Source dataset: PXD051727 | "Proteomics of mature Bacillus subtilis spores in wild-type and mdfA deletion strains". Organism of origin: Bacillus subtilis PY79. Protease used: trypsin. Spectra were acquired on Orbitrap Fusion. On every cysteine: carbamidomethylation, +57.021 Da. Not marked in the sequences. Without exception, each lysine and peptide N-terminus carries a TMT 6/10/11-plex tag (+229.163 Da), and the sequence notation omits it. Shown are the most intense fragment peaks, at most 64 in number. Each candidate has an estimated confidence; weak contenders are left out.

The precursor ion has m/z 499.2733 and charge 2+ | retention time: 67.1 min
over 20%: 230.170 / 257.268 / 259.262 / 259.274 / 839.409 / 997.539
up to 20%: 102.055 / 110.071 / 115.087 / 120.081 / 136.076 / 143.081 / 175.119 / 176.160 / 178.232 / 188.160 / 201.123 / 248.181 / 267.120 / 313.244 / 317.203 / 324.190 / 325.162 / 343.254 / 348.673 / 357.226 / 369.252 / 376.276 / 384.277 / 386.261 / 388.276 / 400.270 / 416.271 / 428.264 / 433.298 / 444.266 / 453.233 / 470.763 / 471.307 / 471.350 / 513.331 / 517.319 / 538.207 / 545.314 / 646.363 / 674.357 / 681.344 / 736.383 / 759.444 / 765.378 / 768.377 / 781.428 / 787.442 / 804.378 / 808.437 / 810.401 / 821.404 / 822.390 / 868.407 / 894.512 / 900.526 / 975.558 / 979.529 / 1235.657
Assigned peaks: none made
Peptide: not identified
Precursor neutral mass: 996.532 Da